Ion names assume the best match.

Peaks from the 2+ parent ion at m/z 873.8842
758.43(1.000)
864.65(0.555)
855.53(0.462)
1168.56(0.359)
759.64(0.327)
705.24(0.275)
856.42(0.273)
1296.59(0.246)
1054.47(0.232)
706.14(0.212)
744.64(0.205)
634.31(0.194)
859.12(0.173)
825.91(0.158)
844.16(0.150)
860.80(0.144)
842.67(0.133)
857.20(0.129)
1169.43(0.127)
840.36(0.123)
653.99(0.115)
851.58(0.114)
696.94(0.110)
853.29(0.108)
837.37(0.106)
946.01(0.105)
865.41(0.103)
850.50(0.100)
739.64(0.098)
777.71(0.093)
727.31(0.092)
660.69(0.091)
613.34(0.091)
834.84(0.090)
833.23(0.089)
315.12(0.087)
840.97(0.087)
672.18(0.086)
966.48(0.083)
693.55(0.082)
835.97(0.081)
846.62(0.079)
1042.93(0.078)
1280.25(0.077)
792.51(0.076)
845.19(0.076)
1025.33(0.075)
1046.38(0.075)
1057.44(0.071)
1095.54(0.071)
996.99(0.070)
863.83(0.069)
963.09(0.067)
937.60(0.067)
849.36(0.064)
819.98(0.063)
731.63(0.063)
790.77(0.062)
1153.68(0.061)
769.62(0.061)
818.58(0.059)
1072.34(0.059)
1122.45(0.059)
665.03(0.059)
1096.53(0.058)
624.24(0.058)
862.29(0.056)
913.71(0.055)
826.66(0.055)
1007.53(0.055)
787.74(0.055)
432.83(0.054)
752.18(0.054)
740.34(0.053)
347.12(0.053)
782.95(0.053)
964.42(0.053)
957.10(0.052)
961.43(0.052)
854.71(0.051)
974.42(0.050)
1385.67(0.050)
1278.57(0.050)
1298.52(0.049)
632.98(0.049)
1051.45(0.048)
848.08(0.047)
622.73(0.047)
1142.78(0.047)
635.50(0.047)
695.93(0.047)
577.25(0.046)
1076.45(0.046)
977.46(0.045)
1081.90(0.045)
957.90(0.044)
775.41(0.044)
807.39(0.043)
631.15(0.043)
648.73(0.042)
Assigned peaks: precursor-H2O^2+ = 864.65 | y10 = 1168.56 | y7 = 705.24 | y11 = 1296.59 | y9 = 1054.47 | y6 = 634.31 | y10 iso1 = 1169.43 | y3-H2O = 315.12 | b9-H2O = 1095.54 | y11-H2O = 1278.57 | y6 iso1 = 635.50 | y5 = 577.25
Top hit: YSTVQNWYAGDEEGK
Match probability: 0.99
Elemental formula: C77H107N19O28; Intensity explained: 21%; Bond coverage: 6 of 14; Source protein: Uncharacterized protein (KP509_24G058200, A0A8T2RV62); Residues: 346-360; Stretches of unproven order: Y1-V4, W7-Y8, D11-K15

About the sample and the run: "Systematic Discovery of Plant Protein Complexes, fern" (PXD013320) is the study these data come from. Sample species: Ceratopteris richardii. Sample conditions: run type: fraction series; material: frond extract; extract: native extract, size exclusion chromatography. Protease for the digest: trypsin. The experiment used Orbitrap Fusion as its mass spectrometer. Fragment tolerance: 0.5 m/z.